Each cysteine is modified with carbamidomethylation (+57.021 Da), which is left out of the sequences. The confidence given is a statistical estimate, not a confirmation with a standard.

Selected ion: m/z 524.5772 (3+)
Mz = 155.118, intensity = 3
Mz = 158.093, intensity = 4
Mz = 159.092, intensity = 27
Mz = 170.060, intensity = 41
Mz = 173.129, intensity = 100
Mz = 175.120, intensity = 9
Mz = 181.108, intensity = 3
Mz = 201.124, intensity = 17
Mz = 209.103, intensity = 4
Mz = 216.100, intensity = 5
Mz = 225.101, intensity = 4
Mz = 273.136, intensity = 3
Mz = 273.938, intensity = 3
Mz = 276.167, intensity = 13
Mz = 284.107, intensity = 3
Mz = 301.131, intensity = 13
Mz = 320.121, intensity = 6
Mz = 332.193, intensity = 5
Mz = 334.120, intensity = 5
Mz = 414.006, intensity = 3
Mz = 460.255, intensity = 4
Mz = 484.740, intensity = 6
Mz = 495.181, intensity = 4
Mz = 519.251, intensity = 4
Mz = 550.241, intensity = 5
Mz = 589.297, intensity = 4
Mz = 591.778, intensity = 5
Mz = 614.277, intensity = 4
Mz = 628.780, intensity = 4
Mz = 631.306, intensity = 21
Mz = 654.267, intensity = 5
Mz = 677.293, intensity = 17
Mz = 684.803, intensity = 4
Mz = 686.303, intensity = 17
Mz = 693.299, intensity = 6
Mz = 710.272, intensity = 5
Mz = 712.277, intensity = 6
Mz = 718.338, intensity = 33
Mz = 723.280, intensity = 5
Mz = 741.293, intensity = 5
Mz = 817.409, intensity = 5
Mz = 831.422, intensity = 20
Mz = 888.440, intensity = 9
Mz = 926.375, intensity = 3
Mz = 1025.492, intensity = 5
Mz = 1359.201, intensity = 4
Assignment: SIECNHLSPEETR
Reliability: very strong
Next best: none
PTMs: only the fixed ones
Chemical formula: C63H102N20O25S
Monoisotopic mass: 1570.7046 Da
Precursor neutral mass: 1570.710 Da
Order not shown by the fragments: S1-I2, E3-N5, P9-E11
Interpreted peaks: 175.120 is y1 | 276.167 is y2 | 631.306 is y5 | 718.338 is y6 | 831.422 is y7 | 484.740 is y8^2+ | 686.303 is y11^2+ | 201.124 is b2 | 741.293 is b6 | 158.093 is y1-NH3 | 614.277 is y5-NH3 | 677.293 is y11-H2O^2+ | 173.129 is a2

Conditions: The sample: organism: Plasmodium falciparum; strain: NF54; extract: streptavidin pull-down of biotinylated proteins; method: nanoLC-MS/MS Orbitrap Exploris 480 DDA positive mode. Digestion: trypsin. Precursors were fragmented using HCD.